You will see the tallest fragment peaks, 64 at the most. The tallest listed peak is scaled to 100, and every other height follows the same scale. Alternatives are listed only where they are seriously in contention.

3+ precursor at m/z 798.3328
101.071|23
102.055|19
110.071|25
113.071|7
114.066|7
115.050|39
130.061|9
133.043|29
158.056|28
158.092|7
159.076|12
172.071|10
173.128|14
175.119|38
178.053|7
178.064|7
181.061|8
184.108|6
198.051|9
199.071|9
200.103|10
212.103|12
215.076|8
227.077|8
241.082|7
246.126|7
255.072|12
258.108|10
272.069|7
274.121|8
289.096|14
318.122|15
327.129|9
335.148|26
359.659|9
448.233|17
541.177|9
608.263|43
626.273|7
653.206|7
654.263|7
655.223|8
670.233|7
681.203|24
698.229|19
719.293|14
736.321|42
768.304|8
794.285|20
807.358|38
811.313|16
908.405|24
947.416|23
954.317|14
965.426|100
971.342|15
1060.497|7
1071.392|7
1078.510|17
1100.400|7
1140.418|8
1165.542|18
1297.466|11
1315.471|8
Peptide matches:
1) [+43.0058]-NGGC[+57.0215]EHIC[+57.0215]QESLGTAQC[+57.0215]LC[+57.0215]R, 0.80
Peak assignments: 175.12 is y_1 | 335.15 is y_2 | 448.23 is y_3 | 608.26 is y_4 | 736.32 is y_5 | 807.36 is y_6 | 908.41 is y_7 | 965.43 is y_8 | 1078.51 is y_9 | 1165.54 is y_10 | 158.06 is b_1 | 215.08 is b_2 | 698.23 is b_6 | 811.31 is b_7 | 971.34 is b_8 | 1315.47 is b_11 | 158.09 is y_1-NH3 | 318.12 is y_2-NH3 | 719.29 is y_5-NH3 | 947.42 is y_8-H2O | 1060.50 is y_9-H2O | 198.05 is b_2-NH3 | 255.07 is b_3-NH3 | 681.20 is b_6-NH3 | 794.29 is b_7-NH3 | 954.32 is b_8-NH3 | 1297.47 is b_11-H2O | 130.06 is a_1 | 670.23 is a_6 | 115.05 is int GG | 159.08 is int GT | 200.10 is int AQ | 246.13 is int IC[+57.0215]-CO | 258.11 is int QE | 274.12 is int IC[+57.0215] | 289.10 is int C[+57.0215]Q | 101.07 is imm Q | 102.06 is imm E | 110.07 is imm H | 133.04 is imm C(cam)

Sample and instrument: Species: Rattus norvegicus. Scent marks, urine or clitoral gland extracts diluted in 25 mM ammonium bicarbonate, in-solution trypsin digestion; nanoLC C18 (50 cm) 3-40% acetonitrile gradient, Q Exactive or Q Exactive HF, DDA top-10 HCD, label-free quantification. The sample: method: nanoLC-MS/MS, data-dependent acquisition, label-free. The peptides result from digestion with trypsin.